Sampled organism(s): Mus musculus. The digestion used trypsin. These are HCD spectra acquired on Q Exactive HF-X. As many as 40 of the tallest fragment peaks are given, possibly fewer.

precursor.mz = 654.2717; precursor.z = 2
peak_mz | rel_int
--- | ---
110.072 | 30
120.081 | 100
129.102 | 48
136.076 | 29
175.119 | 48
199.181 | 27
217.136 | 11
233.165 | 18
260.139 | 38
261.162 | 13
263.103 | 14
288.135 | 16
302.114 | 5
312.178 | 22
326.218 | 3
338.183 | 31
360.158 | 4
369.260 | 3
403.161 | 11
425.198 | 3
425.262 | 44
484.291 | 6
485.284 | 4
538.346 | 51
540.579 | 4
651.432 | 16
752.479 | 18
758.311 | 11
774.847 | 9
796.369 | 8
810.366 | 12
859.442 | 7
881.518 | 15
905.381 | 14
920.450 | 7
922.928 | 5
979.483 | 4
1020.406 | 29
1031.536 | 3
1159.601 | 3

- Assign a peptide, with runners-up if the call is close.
  TWDFSMSDYR
Confidence in the match: very high, 99%
Close rivals: none in contention

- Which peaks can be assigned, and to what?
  {"120.081": "imm F", "136.076": "imm Y", "175.119": "y1", "260.139": "a2", "263.103": "internal-DF", "288.135": "b2", "302.114": "internal-WD", "338.183": "y2", "403.161": "b3", "758.311": "y6", "905.381": "y7", "1020.406": "y8"}

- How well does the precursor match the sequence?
  Theoretical m/z 654.2717; mass error 0.0 ppm.